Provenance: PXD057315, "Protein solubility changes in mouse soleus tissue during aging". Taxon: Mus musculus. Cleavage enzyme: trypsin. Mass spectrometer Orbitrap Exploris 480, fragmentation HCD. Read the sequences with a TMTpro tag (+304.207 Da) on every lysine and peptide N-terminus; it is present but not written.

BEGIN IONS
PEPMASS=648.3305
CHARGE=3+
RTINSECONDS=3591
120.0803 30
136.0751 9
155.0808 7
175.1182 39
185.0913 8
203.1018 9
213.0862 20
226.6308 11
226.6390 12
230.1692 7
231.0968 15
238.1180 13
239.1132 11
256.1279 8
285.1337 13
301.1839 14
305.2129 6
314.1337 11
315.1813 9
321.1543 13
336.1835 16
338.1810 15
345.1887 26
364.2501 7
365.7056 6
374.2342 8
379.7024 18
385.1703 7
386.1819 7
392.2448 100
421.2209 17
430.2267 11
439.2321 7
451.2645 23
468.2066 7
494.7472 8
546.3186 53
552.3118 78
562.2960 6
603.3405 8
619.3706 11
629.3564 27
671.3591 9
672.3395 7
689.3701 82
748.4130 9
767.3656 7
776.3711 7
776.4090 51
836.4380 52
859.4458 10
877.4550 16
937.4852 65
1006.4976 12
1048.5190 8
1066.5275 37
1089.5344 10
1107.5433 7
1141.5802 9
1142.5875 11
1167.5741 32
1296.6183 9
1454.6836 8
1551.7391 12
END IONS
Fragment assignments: 175.1182 y1 +R | 338.1810 y2 +Y | 451.2645 y3 +I | 552.3118 y4 +T | 689.3701 y5 +H | 345.1887 y5++ | 836.4380 y6 +F | 937.4852 y7 +T | 1066.5275 y8 +E | 1167.5741 y9 +T | 1296.6183 y10 +E | 1454.6836 y12 +GT | 1551.7391 y13 +P | 776.3711 y13++ | 392.2448 b1 +S | 546.3186 b3 +PG | 776.4090 b5 +TE | 877.4550 b6 +T | 1006.4976 b7 +E | 1107.5433 b8 +T | 321.1543 y2-NH3 | 671.3591 y5-H2O | 672.3395 y5-NH3 | 336.1835 y5-H2O++ | 1048.5190 y8-H2O | 767.3656 y13-H2O++ | 629.3564 b4-H2O | 859.4458 b6-H2O | 1089.5344 b8-H2O | 364.2501 a1 | 748.4130 a5 | 155.0808 PG internal | 203.1018 TE-CO internal | 213.0862 TE-H2O internal | 231.0968 TE internal | 238.1180 PGT-H2O internal | 239.1132 HT internal | 256.1279 PGT internal | 285.1337 FH internal | 385.1703 PGTE internal | 386.1819 TFH internal | 120.0803 Imm-F | 136.0751 Imm-Y | 305.2129 intact tag
Call: SPGTETETFHTIYR
How sure: firm
Modified residues: only the fixed ones
Molecular formula: C80[13C]7H132N20[15N]2O28
Calculated monoisotopic mass: 1941.9757 Da
Matched intensity: 84%
Protein: Transmembrane protein 186 (Tmem186, Q9CR76)
Residues: 48-61
Taxon: Mus musculus
Measured neutral mass: 1941.970 Da
Order not shown by the fragments: none